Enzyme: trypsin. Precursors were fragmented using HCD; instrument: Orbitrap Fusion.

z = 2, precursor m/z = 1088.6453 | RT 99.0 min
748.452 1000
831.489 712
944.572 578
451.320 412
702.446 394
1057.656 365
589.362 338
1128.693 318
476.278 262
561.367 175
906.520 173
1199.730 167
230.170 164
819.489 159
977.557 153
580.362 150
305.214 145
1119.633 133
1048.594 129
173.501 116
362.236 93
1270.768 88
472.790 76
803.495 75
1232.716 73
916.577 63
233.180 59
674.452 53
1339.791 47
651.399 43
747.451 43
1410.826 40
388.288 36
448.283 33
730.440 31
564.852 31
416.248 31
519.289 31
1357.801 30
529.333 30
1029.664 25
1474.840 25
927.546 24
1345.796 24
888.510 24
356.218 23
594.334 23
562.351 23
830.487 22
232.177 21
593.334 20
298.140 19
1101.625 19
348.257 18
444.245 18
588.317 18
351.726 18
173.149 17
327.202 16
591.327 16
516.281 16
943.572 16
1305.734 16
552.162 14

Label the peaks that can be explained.
- int(PAE), 298.140
- cleaved tag, 305.214
- int(LAAA), 327.202
- int(LLE), 356.218
- b1+, 362.236
- a2+, 448.283
- y1+, 451.320
- b2+, 476.278
- a3+, 561.367
- y2-H2O+, 562.351
- y2+, 580.362
- b3+, 589.362
- y3+, 651.399
- a4+, 674.452
- b4+, 702.446
- y4-H2O+, 730.440
- y4+, 748.452
- a5+, 803.495
- y5+, 819.489
- b5+, 831.489
- y6-H2O+, 888.510
- y6+, 906.520
- a6+, 916.577
- b6-NH3+, 927.546
- b6+, 944.572
- y7+, 977.557
- a7+, 1029.664
- y8+, 1048.594
- b7+, 1057.656
- y9-H2O+, 1101.625
- y9+, 1119.633
- b8+, 1128.693
- b9+, 1199.730
- y10+, 1232.716
- b10+, 1270.768
- b11-H2O+, 1339.791
- y11+, 1345.796
- b11+, 1357.801
- b12-H2O+, 1410.826
- y12+, 1474.840

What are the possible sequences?
[TMTpro]-GNLLELLAAASAPAEK[TMTpro] 99%

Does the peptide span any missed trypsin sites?
Zero missed sites.

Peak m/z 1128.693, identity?
The peak at m/z 1128.693 is assigned to b8+, which represents the first 8 residues (GNLLELLA), charge 1+.

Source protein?
von Willebrand factor A domain-containing protein 1 (Vwa1, Q642A6), residues 173 to 188.

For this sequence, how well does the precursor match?
Expected m/z 1088.6453; deviation 0.0 ppm.